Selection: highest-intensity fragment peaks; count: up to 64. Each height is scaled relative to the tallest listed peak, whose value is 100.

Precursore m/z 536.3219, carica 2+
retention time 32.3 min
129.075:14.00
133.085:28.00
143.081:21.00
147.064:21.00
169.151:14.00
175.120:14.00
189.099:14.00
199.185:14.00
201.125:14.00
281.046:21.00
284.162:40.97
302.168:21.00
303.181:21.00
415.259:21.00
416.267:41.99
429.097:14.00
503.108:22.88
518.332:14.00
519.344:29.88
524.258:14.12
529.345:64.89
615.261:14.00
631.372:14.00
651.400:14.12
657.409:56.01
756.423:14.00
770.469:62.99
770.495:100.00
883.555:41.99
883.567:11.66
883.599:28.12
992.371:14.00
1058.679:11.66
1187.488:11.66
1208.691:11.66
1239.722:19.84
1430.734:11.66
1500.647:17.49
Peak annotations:
mz,ion
175.120,y1+ +R
303.181,y2+ +Q
416.267,y3+ +L
529.345,y4+ +L
657.409,y5+ +Q
770.495,y6+ +L
883.567,y7+ +I
302.168,b3+ +STI
415.259,b4+ +L
284.162,b3-H2O+
Proposed peptide: STILQLLQR (fair, 80%); else STLLQLIQR (speculative, 10%)
Mass alone cannot separate the I and L versions.
Observed mass: 1070.629 Da

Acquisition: Species sampled: Opisthorchis viverrini. Conditions of this sample: material: 120k extracellular vesicles from adult worm excretory/secretory products; medium: RPMI 1640 with 1% glucose; extract: intravesicular cargo proteins (sonication release); fraction: gel slice 5. The proteins had been digested by trypsin. Data acquired on TripleTOF 6600.